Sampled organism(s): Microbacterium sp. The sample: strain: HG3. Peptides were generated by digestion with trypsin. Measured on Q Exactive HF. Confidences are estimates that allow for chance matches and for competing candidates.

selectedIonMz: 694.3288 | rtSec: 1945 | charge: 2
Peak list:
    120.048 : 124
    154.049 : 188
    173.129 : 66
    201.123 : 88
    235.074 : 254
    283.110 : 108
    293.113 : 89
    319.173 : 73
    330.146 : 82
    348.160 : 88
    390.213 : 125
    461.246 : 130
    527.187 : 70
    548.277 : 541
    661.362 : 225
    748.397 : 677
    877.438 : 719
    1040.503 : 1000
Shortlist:
1. ISM(+15.99)YESLSAASGR 0.99
Monoisotopic mass: 1386.6449 Da
Bonds covered: 9 of 12
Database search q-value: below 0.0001
Stretches of unproven order: I1-S2, S11-R13
Fragment ions: y3 +SGR at 319.173 | y4 +A at 390.213 | y5 +A at 461.246 | y6 +S at 548.277 | y7 +L at 661.362 | y8 +S at 748.397 | y9 +E at 877.438 | y10 +Y at 1040.503 | b2 +IS at 201.123 | b3 +M(+15.99) at 348.160 | b3-18 at 330.146 | a2 at 173.129 | internal SM(+15.99) at 235.074 | internal YE at 293.113